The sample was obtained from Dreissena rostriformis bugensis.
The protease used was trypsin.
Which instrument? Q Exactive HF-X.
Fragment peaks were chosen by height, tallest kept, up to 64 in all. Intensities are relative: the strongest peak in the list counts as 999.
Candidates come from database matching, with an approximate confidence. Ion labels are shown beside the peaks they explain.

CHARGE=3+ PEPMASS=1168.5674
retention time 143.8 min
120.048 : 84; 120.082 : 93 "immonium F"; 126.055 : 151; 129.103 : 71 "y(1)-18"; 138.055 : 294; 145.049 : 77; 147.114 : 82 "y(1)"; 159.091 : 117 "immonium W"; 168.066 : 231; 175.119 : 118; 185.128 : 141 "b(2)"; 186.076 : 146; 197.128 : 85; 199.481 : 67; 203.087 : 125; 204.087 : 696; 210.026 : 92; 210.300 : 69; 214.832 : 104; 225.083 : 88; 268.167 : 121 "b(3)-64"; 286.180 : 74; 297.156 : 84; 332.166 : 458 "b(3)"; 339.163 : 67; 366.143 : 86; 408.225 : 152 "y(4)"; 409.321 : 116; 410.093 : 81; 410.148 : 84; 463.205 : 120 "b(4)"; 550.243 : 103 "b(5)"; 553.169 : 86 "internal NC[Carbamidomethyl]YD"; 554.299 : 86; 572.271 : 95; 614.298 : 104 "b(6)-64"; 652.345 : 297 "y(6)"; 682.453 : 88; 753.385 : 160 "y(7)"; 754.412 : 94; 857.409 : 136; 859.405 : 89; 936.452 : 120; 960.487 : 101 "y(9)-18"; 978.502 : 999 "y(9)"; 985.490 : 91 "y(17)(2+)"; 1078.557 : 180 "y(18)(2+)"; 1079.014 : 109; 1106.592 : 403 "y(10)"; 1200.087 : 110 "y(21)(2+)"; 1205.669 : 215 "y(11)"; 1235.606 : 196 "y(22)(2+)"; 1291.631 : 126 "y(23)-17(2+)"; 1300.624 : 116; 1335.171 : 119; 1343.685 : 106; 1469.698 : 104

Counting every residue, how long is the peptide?
31 amino acid residues.

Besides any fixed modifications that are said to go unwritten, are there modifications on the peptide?
Yes, oxidation on M3 and carbamidomethylation on C17.

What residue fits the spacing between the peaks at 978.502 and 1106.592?
The step is 128.090; lysine (K) has residue mass 128.095 and matches it.

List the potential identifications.
ALM[Oxidation]MSQNLEAGSVWVNC[Carbamidomethyl]YDIVKPQTPFGGFK
ID confidence: probable
Could also be: ALMM[Oxidation]SQNLEAGSVWVNC[Carbamidomethyl]YDIVKPQTPFGGFK, outside chance
Same sequence; the site is what is uncertain.

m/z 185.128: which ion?
It is b(2) at m/z 185.128: the first 2 residues (AL), charge 1+.